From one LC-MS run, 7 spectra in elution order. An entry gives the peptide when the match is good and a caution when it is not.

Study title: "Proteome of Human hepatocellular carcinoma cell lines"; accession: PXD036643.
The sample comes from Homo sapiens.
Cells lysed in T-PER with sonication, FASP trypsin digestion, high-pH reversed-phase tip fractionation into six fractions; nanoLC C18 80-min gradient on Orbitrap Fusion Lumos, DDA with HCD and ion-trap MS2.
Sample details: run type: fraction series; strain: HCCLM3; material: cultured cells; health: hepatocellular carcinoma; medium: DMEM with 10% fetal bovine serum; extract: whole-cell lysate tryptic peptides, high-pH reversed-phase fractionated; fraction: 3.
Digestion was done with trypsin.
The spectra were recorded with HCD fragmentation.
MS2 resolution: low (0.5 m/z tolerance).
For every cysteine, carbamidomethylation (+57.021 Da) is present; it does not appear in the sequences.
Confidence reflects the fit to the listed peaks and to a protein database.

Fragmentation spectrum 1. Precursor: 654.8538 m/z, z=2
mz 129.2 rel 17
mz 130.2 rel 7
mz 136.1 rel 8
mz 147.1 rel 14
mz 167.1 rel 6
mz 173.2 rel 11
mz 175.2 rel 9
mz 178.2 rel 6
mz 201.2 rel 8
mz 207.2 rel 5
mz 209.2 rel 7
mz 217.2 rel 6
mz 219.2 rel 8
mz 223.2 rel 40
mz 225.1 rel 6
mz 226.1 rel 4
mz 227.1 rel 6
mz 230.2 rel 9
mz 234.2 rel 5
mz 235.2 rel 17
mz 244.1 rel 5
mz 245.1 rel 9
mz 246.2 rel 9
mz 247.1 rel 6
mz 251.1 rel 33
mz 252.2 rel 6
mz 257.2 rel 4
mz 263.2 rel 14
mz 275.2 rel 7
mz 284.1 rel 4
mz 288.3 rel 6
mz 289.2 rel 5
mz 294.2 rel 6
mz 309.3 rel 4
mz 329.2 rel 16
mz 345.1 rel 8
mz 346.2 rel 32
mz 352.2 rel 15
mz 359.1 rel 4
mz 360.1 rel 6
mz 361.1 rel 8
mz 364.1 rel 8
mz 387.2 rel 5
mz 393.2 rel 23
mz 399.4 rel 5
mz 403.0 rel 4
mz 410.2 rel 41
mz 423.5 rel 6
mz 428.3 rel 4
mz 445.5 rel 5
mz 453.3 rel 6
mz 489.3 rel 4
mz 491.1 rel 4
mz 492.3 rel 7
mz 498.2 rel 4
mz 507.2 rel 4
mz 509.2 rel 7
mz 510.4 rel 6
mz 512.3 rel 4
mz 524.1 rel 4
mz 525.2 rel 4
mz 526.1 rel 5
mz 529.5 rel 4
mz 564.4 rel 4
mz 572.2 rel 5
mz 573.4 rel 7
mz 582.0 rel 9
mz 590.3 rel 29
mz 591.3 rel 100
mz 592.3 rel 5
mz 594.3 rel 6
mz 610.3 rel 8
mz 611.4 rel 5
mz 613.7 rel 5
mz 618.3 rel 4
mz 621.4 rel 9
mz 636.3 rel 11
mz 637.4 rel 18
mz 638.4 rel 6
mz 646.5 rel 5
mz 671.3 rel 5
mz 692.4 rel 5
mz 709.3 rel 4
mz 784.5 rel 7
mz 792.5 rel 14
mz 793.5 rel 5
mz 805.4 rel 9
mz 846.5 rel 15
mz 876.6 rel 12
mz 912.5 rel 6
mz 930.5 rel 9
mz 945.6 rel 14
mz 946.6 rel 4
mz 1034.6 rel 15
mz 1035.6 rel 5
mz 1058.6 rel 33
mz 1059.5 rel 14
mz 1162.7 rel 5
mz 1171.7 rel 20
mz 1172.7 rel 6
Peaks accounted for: 147.1: y1 +K; 275.2: y2 +K; 709.3: y6; 846.5: y7 +H; 945.6: y8 +V; 1058.6: y9 +L; 1171.7: y10 +L; 251.1: b2 +HL; 364.1: b3 +L; 1034.6: b9; 1162.7: b10 +K; 582.0: b10^2; 129.2: y1-H2O; 257.2: y2-H2O; 621.4: y5-NH3; 692.4: y6-NH3; 346.2: b3-H2O; 223.2: a2; 946.6: y8+i; 1035.6: b9+i; 1059.5: y9+i; 1172.7: y10+i
Suggested sequence: HLLVHAPEDKK and a sodium ion in place of a proton (+21.982 Da), position not fixed by the fragments, 0.90
Taxon: Homo sapiens

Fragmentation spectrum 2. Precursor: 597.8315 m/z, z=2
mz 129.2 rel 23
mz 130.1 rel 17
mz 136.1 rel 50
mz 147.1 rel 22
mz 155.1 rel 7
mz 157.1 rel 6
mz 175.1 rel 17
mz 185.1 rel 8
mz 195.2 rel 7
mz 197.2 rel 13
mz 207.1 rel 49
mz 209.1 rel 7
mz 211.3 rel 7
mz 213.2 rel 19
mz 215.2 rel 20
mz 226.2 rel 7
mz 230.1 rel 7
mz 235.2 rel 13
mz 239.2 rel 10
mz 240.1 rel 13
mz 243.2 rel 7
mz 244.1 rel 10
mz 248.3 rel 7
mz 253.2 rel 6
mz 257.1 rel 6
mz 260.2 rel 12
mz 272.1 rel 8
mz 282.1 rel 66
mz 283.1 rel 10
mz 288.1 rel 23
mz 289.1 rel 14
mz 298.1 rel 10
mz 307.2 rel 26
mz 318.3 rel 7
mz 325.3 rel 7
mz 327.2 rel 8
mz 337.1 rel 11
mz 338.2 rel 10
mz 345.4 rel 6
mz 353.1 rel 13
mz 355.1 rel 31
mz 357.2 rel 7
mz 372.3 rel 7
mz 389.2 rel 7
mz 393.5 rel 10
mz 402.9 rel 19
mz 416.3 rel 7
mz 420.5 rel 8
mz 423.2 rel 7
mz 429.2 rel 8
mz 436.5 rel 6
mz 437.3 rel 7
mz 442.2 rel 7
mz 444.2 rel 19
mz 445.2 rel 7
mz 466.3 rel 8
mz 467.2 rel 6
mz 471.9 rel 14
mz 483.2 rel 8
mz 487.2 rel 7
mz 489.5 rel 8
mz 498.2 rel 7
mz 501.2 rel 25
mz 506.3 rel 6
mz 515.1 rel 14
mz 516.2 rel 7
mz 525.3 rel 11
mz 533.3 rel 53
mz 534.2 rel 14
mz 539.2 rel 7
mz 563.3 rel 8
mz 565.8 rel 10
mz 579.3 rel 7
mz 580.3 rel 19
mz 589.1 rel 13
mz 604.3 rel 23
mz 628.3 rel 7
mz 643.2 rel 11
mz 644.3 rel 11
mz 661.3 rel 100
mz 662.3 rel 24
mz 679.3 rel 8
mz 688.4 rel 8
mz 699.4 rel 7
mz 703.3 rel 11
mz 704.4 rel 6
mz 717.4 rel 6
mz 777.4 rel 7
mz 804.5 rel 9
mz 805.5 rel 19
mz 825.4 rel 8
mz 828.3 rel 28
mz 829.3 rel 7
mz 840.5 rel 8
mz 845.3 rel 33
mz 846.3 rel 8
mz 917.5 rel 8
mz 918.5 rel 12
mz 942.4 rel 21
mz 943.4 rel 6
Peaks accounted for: 147.1: y1 +K; 260.2: y2 +I; 487.2: y4 +NI; 688.4: y6 +NS; 825.4: y7 +H; 257.1: b2 +QQ; 129.2: y1-H2O; 243.2: y2-NH3; 239.2: b2-H2O; 240.1: b2-NH3; 353.1: b3-NH3; 604.3: b5-NH3; 805.5: b7-NH3; 917.5: b8-H2O; 918.5: b8-NH3; 355.1: y3-H2O or b6^2; 589.1: precursor-H2O^2
Suggested sequence: QQLHNSNIIK, 0.90
Molecular formula: C51H87N17O16
Explained intensity: 17%
Bonds covered: 6 of 9

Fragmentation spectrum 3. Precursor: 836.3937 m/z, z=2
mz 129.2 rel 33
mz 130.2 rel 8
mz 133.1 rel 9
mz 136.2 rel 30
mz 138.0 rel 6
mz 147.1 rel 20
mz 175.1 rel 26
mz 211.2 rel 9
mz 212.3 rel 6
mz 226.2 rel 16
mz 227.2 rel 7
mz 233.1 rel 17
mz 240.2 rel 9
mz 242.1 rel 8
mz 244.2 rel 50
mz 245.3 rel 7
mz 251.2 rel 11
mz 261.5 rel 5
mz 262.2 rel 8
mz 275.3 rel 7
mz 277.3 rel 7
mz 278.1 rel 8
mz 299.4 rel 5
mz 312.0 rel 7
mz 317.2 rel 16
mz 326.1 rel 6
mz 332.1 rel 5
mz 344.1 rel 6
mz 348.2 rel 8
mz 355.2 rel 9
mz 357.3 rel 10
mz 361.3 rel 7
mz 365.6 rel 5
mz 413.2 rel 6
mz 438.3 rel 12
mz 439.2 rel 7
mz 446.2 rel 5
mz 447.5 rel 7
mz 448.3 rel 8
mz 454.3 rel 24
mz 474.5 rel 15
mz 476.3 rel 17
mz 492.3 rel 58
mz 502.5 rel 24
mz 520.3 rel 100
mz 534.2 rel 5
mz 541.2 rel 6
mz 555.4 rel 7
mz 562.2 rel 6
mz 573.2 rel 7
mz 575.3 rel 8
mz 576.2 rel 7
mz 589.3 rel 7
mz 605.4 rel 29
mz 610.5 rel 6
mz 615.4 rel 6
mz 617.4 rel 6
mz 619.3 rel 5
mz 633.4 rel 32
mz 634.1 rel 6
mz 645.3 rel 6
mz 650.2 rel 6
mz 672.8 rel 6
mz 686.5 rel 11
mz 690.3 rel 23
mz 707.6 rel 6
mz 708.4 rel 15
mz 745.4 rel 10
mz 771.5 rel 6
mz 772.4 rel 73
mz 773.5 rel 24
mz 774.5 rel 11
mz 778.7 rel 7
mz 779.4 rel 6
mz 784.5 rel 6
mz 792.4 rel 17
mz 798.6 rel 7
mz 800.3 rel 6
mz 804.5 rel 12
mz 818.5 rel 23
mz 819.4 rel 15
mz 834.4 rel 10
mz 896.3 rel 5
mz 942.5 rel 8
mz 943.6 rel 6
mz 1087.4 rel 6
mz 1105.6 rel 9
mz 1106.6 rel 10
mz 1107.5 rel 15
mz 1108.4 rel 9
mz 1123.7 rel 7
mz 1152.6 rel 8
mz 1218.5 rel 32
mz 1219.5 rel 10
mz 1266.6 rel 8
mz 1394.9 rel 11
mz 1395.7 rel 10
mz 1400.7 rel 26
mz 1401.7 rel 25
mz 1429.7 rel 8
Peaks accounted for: 147.1: y1 +K; 244.2: y2 +P; 357.3: y3 +L; 454.3: y4 +P; 278.1: b2 +YN; 438.3: b3 +C; 589.3: b4 +E(+21.98); 896.3: b7 +YSG; 1218.5: b10 +PPK; 129.2: y1-H2O; 226.2: y2-H2O; 1219.5: b10+i
Suggested sequence: YNCEYSGPPKPLPK plus a sodium ion in place of a proton (+21.982 Da), site not determined, 0.40; or something unlisted, 0.60

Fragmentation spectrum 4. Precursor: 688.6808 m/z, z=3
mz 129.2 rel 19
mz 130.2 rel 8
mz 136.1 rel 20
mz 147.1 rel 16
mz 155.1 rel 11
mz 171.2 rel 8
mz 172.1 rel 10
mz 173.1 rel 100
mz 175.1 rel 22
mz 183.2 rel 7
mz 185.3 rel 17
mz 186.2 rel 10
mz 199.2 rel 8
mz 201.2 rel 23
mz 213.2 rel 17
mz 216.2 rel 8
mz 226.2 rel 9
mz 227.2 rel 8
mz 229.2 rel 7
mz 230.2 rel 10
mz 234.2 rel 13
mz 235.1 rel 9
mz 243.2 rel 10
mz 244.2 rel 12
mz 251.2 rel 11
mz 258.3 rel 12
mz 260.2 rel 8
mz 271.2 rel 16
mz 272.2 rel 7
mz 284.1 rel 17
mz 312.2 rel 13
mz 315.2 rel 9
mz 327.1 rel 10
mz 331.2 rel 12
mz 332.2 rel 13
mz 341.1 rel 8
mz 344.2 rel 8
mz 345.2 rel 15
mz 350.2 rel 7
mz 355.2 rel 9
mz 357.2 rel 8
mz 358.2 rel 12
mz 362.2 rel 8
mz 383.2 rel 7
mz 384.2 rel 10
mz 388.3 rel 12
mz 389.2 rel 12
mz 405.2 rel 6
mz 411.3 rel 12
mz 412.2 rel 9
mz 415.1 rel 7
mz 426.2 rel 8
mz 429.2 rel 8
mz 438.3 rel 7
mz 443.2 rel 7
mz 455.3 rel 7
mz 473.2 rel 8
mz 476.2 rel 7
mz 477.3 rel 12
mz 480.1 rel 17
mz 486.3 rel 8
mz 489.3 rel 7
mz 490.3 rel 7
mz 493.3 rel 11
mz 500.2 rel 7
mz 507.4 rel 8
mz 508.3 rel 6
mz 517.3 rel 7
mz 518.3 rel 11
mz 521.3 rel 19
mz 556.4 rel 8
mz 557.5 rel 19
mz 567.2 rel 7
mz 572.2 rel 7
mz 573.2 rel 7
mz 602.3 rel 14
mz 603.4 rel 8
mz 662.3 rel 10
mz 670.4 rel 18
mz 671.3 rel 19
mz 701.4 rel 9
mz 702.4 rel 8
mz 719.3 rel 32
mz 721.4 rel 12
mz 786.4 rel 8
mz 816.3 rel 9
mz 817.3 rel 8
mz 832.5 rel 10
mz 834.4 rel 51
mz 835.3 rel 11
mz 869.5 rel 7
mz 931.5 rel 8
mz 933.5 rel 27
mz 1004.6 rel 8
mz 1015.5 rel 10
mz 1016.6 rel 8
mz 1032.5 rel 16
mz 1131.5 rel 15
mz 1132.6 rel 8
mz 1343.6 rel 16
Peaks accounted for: 147.1: y1 +K; 234.2: y2 +S; 362.2: y3 +Q; 477.3: y4 +D; 662.3: y6 +GQ; 719.3: y7 +G; 834.4: y8 +N(+0.98); 1343.6: y13; 201.2: b2 +SL; 258.3: b3 +G; 345.2: y3-NH3; 701.4: y7-H2O; 183.2: b2-H2O; 355.2: b4-NH3; 173.1: a2; 230.2: a3; 443.2: a5; 557.5: b11-H2O^2 or y11-H2O^2; 721.4: b7 or b15-H2O^2; 933.5: y9 or b9; 1015.5: y10-NH3 or b10-NH3; 1032.5: y10 or b10; 1131.5: y11 or b11; 835.3: y8+i
Suggested sequence: SLGNVIHPDVVVN(+0.98)GGQDQSK, 0.99
Molecular formula: C87H142N26O32
Explained intensity: 37%
Bonds covered: 10 of 19
Taxon: Homo sapiens

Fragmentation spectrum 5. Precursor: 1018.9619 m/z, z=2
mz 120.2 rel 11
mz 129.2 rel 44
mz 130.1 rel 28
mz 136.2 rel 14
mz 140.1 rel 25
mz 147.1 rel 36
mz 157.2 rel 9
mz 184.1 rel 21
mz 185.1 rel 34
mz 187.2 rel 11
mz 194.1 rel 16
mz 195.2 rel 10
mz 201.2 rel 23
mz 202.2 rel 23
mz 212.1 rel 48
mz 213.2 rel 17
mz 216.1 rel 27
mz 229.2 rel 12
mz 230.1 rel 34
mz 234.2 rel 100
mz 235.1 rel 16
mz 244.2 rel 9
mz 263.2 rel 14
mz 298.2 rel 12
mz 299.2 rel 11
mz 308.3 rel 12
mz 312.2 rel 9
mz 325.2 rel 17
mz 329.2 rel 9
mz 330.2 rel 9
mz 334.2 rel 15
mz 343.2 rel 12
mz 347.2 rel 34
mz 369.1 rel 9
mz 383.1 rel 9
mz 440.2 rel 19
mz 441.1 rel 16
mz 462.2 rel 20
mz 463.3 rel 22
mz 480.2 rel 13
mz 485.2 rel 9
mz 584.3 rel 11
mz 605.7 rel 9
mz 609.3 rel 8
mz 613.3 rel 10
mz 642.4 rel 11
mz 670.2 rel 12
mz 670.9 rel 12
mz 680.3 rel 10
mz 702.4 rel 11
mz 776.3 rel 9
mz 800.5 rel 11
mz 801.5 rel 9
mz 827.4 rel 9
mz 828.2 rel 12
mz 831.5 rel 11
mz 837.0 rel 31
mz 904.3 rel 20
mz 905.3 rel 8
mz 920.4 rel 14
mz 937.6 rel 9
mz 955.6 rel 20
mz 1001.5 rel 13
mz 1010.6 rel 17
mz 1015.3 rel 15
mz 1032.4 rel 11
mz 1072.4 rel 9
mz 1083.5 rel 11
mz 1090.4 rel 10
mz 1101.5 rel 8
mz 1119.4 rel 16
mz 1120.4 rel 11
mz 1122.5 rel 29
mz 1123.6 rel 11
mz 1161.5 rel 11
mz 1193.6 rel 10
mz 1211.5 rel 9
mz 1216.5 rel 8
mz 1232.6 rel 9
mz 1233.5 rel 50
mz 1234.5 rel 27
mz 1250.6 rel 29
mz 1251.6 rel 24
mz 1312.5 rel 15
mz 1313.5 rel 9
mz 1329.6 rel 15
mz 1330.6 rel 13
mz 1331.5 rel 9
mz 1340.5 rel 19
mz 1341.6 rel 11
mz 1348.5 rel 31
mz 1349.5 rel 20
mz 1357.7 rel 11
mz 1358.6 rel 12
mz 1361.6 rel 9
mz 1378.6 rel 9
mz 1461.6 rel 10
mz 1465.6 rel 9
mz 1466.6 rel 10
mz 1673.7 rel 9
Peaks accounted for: 147.1: y1 +K; 234.2: y2 +S; 347.2: y3 +I; 462.2: y4 +D; 609.3: y5 +F; 680.3: y6 +A; 831.5: y7 +E(+21.98); 1122.5: y9 +YQ; 1193.6: y10 +A; 1250.6: y11 +G; 1378.6: y12 +Q; 1465.6: y13 +S; 230.1: b2 +QT; 343.2: b3 +I; 1357.7: b12; 129.2: y1-H2O; 216.1: y2-H2O; 329.2: y3-H2O; 330.2: y3-NH3; 1233.5: y11-NH3; 1361.6: y12-NH3; 212.1: b2-H2O; 325.2: b3-H2O; 440.2: b4-H2O; 642.4: b6-NH3; 827.4: b8-NH3; 1340.5: b12-NH3; 1673.7: b15-NH3; 1329.6: a12; 120.2: imm F; 136.2: imm Y; 1123.6: y9+i; 1234.5: y11-NH3+i; 1251.6: y11+i; 1341.6: b12-NH3+i; 1358.6: b12+i; 1466.6: y13+i
Suggested sequence: QTIDNSQGAYQEAFDISK with a sodium ion in place of a proton (+21.982 Da) (unlocalised), 0.90
Taxon: Homo sapiens

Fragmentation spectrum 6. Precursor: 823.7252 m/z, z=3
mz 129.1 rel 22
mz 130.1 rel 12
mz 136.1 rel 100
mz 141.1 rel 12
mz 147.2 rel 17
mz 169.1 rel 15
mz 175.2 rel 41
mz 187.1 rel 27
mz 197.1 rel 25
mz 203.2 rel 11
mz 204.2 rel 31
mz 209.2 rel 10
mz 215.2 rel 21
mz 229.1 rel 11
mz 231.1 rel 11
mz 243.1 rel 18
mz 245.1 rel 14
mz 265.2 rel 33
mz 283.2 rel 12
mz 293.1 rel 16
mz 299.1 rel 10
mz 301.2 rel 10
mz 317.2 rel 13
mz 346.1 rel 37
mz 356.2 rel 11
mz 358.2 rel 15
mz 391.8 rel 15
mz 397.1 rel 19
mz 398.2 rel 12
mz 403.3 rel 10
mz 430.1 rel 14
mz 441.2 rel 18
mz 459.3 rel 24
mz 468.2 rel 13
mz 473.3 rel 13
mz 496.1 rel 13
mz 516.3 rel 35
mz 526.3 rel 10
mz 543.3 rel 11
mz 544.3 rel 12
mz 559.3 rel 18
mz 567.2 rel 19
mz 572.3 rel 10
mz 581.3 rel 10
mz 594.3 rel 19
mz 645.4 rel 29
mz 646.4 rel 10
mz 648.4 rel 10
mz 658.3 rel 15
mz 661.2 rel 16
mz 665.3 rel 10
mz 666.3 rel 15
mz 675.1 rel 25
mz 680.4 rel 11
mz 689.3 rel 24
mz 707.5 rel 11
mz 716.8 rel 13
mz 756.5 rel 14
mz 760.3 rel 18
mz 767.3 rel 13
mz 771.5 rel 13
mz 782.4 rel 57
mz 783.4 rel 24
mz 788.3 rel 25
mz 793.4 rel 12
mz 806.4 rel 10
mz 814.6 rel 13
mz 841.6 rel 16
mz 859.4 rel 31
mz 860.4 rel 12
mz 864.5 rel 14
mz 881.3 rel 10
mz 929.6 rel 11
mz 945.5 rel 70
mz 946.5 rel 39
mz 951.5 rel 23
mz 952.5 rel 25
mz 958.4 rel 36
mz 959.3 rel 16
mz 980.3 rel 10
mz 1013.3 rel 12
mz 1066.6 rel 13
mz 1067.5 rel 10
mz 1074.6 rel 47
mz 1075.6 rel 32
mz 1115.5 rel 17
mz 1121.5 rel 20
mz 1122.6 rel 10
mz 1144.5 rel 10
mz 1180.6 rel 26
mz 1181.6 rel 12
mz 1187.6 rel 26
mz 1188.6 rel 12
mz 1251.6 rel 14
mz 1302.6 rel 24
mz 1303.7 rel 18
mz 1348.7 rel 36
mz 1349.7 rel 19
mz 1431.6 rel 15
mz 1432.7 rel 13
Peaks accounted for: 204.2: y2 +GK; 317.2: y3 +L; 559.3: y5 +NQ; 658.3: y6 +V; 771.5: y7 +L; 929.6: y9 +SA; 1066.6: y10 +D(+21.98); 1180.6: y11 +N; 1251.6: y12 +A; 1348.7: y13 +P; 675.1: y13^2; 756.5: y14^2 +Y; 841.6: y16^2 +AV; 293.1: b2 +YE; 689.3: b6; 788.3: b7 +V; 859.4: b8 +A; 430.1: b8^2; 958.4: b9 +V; 1121.5: b10 +Y; 645.4: b12^2 +PA; 814.6: b15^2 +ND(+21.98)S; 129.1: y1-H2O; 265.2: a2; 661.2: a6; 760.3: a7; 147.2: y1 or b2^2; 136.1: imm Y; 860.4: b8+i; 959.3: b9+i; 1067.5: y10+i; 1122.6: b10+i; 1181.6: y11+i; 1349.7: y13+i
Suggested sequence: YESGDHVAVYPANDSALVNQLGK + a sodium ion in place of a proton (+21.982 Da) (site open), 0.90
Taxon: Homo sapiens

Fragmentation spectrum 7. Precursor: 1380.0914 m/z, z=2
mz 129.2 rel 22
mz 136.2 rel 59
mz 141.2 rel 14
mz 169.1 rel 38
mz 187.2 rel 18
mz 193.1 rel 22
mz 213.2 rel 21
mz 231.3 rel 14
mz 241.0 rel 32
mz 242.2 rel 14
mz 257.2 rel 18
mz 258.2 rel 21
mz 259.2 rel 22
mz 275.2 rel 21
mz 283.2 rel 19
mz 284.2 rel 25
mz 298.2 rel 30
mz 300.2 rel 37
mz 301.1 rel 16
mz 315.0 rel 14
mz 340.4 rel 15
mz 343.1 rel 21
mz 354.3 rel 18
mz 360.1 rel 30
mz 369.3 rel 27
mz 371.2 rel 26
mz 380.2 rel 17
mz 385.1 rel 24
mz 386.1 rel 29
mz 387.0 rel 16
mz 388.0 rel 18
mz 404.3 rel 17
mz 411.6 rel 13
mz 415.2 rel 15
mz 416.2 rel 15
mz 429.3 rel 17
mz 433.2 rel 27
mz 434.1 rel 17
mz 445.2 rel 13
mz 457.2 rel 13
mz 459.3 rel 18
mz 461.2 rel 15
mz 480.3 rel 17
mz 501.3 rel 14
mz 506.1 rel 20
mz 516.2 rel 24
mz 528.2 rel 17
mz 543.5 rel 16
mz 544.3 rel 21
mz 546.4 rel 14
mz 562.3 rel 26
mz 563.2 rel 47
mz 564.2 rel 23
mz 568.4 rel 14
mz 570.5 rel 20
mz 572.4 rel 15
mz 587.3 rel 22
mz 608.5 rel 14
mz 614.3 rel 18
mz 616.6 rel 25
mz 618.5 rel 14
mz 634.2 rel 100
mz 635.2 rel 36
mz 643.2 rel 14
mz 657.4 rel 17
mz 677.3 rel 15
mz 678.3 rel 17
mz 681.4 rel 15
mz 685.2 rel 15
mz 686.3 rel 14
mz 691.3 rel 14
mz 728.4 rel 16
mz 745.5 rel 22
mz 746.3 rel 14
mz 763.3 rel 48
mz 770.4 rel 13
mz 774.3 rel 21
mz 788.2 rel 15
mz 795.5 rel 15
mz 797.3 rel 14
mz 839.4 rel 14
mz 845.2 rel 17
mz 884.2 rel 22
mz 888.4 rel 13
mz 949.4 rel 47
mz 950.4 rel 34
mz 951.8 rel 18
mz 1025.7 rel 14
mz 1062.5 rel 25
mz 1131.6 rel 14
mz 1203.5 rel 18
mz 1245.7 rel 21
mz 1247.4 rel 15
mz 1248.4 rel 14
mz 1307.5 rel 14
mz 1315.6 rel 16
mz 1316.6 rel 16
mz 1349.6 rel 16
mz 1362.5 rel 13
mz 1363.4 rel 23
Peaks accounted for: 275.2: y2 +QK; 563.2: y4 +CQ; 634.2: y5 +A; 763.3: y6 +E; 949.4: y7 +W; 1062.5: y8 +L; 839.4: y14^2; 241.0: b2-H2O; 562.3: b5-H2O; 774.3: b7-H2O; 136.2: imm Y; 564.2: y4+i; 635.2: y5+i; 950.4: y7+i
Suggested sequence: EEGYTDPAM(+15.99)AAQDAMVLWEACQQK selected as M+1, 0.70; or EEGYTDPAMAAQDAM(+15.99)VLWEACQQK selected as M+1, 0.20
Taxon: Homo sapiens